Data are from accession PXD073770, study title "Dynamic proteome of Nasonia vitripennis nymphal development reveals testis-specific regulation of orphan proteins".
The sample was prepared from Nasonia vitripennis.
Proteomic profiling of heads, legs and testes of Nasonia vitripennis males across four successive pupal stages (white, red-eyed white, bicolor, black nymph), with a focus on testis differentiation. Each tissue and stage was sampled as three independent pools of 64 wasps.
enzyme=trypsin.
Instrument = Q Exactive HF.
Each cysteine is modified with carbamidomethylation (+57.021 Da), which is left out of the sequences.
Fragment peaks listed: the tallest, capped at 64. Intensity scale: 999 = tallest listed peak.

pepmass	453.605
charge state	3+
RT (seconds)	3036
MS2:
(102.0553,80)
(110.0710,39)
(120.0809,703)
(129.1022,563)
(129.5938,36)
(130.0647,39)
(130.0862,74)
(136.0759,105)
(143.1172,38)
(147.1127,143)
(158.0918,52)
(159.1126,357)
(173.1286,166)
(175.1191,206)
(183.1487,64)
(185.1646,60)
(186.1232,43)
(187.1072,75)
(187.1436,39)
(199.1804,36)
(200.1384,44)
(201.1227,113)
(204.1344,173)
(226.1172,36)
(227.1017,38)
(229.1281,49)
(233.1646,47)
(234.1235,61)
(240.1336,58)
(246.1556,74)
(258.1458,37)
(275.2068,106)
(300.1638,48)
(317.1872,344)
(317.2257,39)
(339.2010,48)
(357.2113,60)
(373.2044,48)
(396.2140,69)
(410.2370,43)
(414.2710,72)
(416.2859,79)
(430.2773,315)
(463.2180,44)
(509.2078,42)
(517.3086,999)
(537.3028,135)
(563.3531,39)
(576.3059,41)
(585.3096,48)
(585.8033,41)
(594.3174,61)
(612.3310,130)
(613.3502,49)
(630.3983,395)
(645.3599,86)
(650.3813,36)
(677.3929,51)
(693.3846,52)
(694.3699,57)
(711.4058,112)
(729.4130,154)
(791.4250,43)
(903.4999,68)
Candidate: EKVTTAVLSIAAR
Assignment confidence: 99%
Alternatives: n/a
PTMs: none; Share of listed intensity explained: 41%; Backbone bonds with an ion: 7 of 12; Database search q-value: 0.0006; Protein: 26S proteasome non-ATPase regulatory subunit 1 (100114985, A0A7M7LUF2); Taxon: Nasonia vitripennis; Measured neutral mass: 1357.793 Da; Order not shown by the fragments: E1-K2, T4-V7, I10-A11
Ions assigned:
175.1191	y1
246.1556	y2
430.2773	y4
517.3086	y5
630.3983	y6
258.1458	b2
357.2113	b3
729.4130	b7
158.0918	y1-NH3
229.1281	y2-NH3
300.1638	y3-NH3
240.1336	b2-H2O
339.2010	b3-H2O
612.3310	b6-H2O
711.4058	b7-H2O
102.0553	a1
173.1286	internal VT-CO
201.1227	internal VT